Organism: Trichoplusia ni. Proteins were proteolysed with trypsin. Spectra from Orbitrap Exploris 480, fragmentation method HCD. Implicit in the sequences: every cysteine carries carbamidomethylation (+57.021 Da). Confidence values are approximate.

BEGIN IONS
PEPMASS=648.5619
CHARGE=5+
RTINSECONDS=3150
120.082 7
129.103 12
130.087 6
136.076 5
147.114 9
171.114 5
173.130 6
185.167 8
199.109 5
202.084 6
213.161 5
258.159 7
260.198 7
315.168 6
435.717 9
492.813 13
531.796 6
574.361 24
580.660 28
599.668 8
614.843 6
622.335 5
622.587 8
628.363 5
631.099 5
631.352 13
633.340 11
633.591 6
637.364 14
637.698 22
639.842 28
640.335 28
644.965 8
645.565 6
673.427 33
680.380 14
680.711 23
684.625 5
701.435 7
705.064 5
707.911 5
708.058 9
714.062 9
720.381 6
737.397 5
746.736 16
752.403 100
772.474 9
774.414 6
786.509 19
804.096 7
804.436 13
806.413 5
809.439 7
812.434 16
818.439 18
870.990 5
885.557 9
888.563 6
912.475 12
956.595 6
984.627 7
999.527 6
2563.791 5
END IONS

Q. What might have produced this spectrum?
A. TRPPERVPEPVRPIN(+0.98)GIETDPTLVSNLLK, probability 90%

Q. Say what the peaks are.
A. 129.10: y1-H2O, 130.09: y1-NH3, 147.11: y1, 171.11: int(GI), 185.17: int(LV-CO), 199.11: int(PT), 202.08: int(SN), 213.16: int(LV), 258.16: b2, 260.20: y2, 315.17: int(SNL), 492.81: y9^2+, 531.80: b9^2+, 574.36: y5, 580.66: b15^3+, 599.67: b16^3+, 637.36: b17^3+, 637.70: b17^3+ M+1, 644.97: precursor-H2O^5+, 673.43: y6, 680.38: b18^3+, 680.71: b18^3+ M+1, 707.91: b12^2+, 714.06: b19^3+, 720.38: b6-NH3, 752.40: b20^3+, 786.51: y7, 818.44: b22^3+, 984.63: y9

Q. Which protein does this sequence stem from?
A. Cyclin-T-like (LOC113504303, A0A7E5WQB7), residues 595 to 623.

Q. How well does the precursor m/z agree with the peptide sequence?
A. From the calculated m/z, 648.5617, an error of +0.3 ppm follows.

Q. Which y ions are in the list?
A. y1, y2, y5, y6, y7 and y9.

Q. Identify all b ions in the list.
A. b2, b9, b12, b15, b16, b17, b18, b19, b20 and b22.